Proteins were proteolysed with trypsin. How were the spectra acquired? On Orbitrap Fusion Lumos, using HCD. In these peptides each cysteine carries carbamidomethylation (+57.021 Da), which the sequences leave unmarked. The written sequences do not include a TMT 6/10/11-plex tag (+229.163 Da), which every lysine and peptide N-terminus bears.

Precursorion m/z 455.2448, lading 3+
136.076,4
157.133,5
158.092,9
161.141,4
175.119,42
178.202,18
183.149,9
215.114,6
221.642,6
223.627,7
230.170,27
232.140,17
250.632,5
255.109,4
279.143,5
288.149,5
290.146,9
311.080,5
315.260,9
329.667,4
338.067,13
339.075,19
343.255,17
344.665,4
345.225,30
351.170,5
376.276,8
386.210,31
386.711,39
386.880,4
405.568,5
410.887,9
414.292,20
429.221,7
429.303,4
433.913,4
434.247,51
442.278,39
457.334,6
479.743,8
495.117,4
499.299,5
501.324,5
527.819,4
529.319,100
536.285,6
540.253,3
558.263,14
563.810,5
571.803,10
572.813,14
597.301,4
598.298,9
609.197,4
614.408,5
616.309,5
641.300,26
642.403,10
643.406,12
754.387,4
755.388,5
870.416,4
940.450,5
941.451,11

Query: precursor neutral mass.
It is 1362.713 Da, since (m/z − 1.00728) × 3 gives that value.

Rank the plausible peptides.
LADLM[Oxidation]ERDR - near certain, 99%

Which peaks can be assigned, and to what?
y1-17: 158.092
y1: 175.119
y3-17(2+): 215.114
y3(2+): 223.627
whole tag: 230.170
y4-18(2+): 279.143
y4(2+): 288.149
y2: 290.146
a1: 315.260
b1: 343.255
b2: 414.292
y3-17: 429.221
p-64(3+): 433.913
a3: 501.324
b3: 529.319
y4-17: 558.263
a4: 614.408
b4: 642.403

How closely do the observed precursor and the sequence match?
Error -0.2 ppm vs. calculated m/z 455.2449.

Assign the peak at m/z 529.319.
m/z 529.319 represents b3, namely the first 3 residues (LAD), charge 1+.

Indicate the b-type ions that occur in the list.
b1, b2, b3 and b4.